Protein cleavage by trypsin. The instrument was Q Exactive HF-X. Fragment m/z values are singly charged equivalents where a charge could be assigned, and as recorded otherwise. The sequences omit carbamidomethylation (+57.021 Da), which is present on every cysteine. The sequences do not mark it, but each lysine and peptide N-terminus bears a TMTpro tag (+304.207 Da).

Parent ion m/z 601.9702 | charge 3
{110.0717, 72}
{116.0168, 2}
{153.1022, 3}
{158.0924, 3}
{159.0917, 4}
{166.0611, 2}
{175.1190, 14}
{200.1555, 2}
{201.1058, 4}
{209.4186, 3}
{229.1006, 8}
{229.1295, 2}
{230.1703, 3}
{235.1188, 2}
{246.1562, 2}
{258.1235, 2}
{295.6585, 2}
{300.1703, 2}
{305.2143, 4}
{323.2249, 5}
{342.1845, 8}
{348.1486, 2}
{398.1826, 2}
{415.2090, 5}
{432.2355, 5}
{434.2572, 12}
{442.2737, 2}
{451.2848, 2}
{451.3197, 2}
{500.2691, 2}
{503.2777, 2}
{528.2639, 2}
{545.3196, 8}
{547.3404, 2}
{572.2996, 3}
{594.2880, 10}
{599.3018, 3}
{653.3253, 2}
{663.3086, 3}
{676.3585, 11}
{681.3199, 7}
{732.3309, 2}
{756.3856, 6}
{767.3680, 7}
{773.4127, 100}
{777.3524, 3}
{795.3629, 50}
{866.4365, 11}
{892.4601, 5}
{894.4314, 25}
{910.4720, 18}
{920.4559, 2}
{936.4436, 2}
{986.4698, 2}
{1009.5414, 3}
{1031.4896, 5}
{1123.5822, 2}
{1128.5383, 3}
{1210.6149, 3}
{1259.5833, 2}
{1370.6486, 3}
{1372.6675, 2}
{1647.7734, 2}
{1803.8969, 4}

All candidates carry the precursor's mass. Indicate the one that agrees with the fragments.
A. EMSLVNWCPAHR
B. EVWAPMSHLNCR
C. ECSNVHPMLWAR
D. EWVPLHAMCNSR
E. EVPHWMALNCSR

Chosen: C (ECSNVHPMLWAR). Matched b and y ions per candidate: 3 for A, 3 for B, 20 for C, 3 for D and 3 for E.

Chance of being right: 99%
Annotation: 175.1190 [y1], 246.1562 [y2], 432.2355 [y3], 545.3196 [y4], 676.3585 [y5], 773.4127 [y6], 910.4720 [y7], 1009.5414 [y8], 1123.5822 [y9], 1210.6149 [y10], 1370.6486 [y11], 434.2572 [b1], 594.2880 [b2], 681.3199 [b3], 795.3629 [b4], 894.4314 [b5], 1031.4896 [b6], 1128.5383 [b7], 1259.5833 [b8], 1372.6675 [b9], 158.0924 [y1-NH3], 229.1295 [y2-NH3], 415.2090 [y3-NH3], 756.3856 [y6-NH3], 663.3086 [b3-H2O], 777.3524 [b4-H2O], 653.3253 [a3], 767.3680 [a4], 866.4365 [a5], 1803.8969 [p], 201.1058 [int(PM-CO)], 229.1006 [int(PM)], 235.1188 [int(HP)], 258.1235 [int(WA)], 300.1703 [int(LW)], 342.1845 [int(PML)], 528.2639 [int(PMLW)], 599.3018 [int(PMLWA)], 110.0717 [immonium H], 159.0917 [immonium W], 305.2143 [tag ion]